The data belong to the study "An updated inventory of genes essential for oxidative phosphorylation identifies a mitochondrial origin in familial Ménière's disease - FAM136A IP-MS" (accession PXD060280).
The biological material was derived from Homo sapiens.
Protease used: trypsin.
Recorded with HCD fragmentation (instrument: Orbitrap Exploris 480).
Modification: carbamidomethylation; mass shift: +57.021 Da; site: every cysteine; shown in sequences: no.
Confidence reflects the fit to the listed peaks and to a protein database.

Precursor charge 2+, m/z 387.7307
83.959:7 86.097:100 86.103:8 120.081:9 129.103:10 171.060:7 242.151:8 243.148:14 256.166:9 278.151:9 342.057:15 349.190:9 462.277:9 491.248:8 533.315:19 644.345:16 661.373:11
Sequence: IQALAMK (99%)
Chemical formula: C34H63N9O9S | Calculated mass: 773.4469 Da | Precursor mass error: -0.1 ppm | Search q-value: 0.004 | Source protein: Leucine-rich PPR motif-containing protein, mitochondrial (LRPPRC, P42704) | Position in protein: 1146-1152 | Termini: one end was not made by the enzyme | Stretches of unproven order: A5-K7
Matched peaks:
86.097  imm. L/I
129.103  y1-H2O
242.151  b2
256.166  int. ALA
349.190  y3
462.277  y4
533.315  y5
644.345  y6-NH3
661.373  y6